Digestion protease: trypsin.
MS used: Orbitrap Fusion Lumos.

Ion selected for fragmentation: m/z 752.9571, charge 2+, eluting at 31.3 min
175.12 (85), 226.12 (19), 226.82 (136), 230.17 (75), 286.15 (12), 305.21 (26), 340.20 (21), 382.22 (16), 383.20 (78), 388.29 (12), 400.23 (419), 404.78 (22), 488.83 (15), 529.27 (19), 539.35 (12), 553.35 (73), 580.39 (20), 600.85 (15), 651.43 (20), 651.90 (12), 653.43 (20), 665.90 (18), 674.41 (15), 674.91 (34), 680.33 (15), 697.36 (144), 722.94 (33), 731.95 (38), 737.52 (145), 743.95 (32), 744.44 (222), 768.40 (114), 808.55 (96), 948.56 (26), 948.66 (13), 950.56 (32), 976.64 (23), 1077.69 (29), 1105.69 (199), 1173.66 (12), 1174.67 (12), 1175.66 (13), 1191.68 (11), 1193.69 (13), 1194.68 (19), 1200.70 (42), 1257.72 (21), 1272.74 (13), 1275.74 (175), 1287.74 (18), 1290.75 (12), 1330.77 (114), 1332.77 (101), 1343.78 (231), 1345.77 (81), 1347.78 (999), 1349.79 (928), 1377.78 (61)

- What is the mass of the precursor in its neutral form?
  The value is 1503.900 Da, the product of (m/z − 1.00728) and 2.

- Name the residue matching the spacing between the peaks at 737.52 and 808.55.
  The residue matching the gap of 71.03 is alanine (A), residue mass 71.04.

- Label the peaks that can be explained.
  175.12 y1, 400.23 y3, 529.27 y4, 697.36 y6, 768.40 y7, 737.52 b1, 808.55 b2, 976.64 b4, 488.83 b4 2+, 1105.69 b5, 553.35 b5 2+, 665.90 b7 2+, 286.15 y2-NH3, 382.22 y3-H2O, 383.20 y3-NH3, 680.33 y6-NH3, 1077.69 a5, 743.95 precursor-H2O 2+, 744.44 precursor-NH3 2+, 305.21 tag ion

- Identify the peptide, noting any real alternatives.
  (tmtpro)-K(tmtpro)APAEPQR (prob. 98%)

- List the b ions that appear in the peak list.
  b1, b2, b4, b5 and b7.

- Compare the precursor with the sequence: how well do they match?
  Since the calculated m/z is 752.9582, the error works out to -1.5 ppm.